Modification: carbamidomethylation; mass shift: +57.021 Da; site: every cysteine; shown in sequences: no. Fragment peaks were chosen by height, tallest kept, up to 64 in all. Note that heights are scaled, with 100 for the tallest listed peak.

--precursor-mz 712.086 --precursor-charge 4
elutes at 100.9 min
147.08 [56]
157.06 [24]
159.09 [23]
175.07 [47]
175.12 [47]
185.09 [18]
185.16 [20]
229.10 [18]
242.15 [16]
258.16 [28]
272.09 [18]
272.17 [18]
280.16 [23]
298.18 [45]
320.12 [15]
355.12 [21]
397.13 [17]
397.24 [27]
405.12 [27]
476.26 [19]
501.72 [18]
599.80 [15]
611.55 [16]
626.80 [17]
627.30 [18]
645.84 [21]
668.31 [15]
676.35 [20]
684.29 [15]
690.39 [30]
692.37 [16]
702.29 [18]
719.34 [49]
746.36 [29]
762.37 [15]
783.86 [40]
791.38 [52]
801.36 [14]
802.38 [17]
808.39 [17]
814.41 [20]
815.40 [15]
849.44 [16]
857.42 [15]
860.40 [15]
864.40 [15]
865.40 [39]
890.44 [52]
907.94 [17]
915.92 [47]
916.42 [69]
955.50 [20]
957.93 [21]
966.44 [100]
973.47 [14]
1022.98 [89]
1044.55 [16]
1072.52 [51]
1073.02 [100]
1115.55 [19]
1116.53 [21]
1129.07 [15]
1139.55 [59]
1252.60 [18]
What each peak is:
175.12 → y1 +R
272.17 → y2 +P
476.26 → y4 +GF
690.39 → y6 +TI
955.50 → y8 +HQ
1115.55 → y9 +C
1252.60 → y10 +H
626.80 → y10^2
719.34 → y12^2 +GQ
783.86 → y13^2 +E
865.40 → y14^2 +Y
915.92 → y15^2 +T
966.44 → y16^2 +T
1022.98 → y17^2 +I
1072.52 → y18^2 +V
1129.07 → y19^2 +I
814.41 → y21^3 +PS
175.07 → b2 +SS
405.12 → b4 +DD
702.29 → b7 +PSI
801.36 → b8 +V
1116.53 → b11 +ITT
957.93 → y16-NH3^2
157.06 → b2-H2O
272.09 → b3-H2O
147.08 → a2
185.09 → internal PS
280.16 → internal PSI-H2O
298.18 → internal PSI
397.24 → internal PSIV
627.30 → y10^2 M+1
916.42 → y15^2 M+1
1073.02 → y18^2 M+1
Best hit: SSDDPSIVITTYEGQHCHQTIGFPR
How sure: secure, 99%
Modifications: only the fixed ones
Matched intensity: 64%
Precursor neutral mass: 2844.315 Da

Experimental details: Taxon: Arabidopsis thaliana. The proteins underwent trypsin digestion.